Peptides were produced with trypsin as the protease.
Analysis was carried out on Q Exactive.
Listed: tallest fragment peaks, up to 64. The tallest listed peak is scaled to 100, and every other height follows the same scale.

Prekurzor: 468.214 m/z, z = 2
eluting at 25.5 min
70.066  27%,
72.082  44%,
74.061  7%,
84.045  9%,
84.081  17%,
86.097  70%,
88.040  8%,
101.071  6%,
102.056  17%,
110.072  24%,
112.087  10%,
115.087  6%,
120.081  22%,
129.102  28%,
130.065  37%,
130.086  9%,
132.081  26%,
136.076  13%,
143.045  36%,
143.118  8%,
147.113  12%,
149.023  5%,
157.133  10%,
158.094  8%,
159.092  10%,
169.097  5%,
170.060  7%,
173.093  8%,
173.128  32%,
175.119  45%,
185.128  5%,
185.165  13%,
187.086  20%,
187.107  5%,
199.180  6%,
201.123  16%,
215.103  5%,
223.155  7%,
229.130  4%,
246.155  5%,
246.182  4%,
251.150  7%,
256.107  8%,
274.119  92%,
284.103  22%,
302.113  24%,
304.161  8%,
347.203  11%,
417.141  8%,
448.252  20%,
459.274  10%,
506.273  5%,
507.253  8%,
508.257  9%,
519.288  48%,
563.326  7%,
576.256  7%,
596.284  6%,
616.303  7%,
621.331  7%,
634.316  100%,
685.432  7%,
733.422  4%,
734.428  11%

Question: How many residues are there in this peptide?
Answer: 8 residues in total.

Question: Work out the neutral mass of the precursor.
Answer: A neutral mass of 934.413 Da follows from (m/z − 1.00728) × 2.

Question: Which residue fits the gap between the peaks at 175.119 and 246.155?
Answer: A gap of 71.036 fits alanine (A), residue mass 71.037.

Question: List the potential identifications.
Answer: DWDATTAR [99%]

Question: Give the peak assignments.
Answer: y1 = 175.119 | y2 = 246.155 | y3 = 347.203 | y4 = 448.252 | y5 = 519.288 | y6 = 634.316 | b2 = 302.113 | b3 = 417.141 | y1-17 = 158.094 | y2-17 = 229.130 | y6-18 = 616.303 | b2-18 = 284.103 | a1 = 88.040 | a2 = 274.119 | imm. T = 74.061 | imm. R-17 = 112.087 | imm. W = 159.092